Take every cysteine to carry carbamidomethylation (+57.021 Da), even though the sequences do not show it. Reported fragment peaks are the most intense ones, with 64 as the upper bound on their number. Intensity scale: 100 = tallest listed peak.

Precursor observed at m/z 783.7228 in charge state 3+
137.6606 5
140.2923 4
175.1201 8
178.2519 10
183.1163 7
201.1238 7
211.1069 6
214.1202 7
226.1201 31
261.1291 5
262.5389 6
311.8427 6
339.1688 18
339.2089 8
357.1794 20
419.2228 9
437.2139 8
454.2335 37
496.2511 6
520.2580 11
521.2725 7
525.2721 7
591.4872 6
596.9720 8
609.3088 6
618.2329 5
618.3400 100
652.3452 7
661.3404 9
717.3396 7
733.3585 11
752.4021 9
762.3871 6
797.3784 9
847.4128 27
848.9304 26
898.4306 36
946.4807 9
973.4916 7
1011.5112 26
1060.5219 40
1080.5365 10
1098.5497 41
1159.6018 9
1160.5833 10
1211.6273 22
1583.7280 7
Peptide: GAAPQIDPPNQTVNVNDPAQFR (0.90)
PTMs: none; Molecular formula: C101H157N31O34; Theoretical neutral mass: 2348.1509 Da; Mass error: -1.9 ppm; Explained intensity: 43%; Cleavages seen: 7 of 21; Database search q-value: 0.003; Source protein: Basement membrane proteoglycan (unc-52, Q06561); Location: 1413-1434; Species: Caenorhabditis elegans; Residues the ladder does not order: G1-D7, P8-T12, N16-D17, P18-F21
Ions assigned: y1 = 175.1201, int(QID) = 357.1794, int(PPNQ) = 437.2139, int(PQID) = 454.2335, b6-NH3 = 521.2725, y5 = 618.3400, y7 = 847.4128, y15 2+ = 848.9304, y8 = 946.4807, y9 = 1060.5219, y10 = 1159.6018

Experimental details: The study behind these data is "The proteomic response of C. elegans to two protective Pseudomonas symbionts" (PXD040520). Species: Caenorhabditis elegans. Conditions of this sample: material: whole body; genotype: wild type; treatment: Pseudomonas lurida MYb11; time: 12 h post L4 (young adult); medium: peptone-free medium plates. Digestion of the proteins employed trypsin. The spectra come from Orbitrap Fusion Lumos, and fragmentation was by HCD.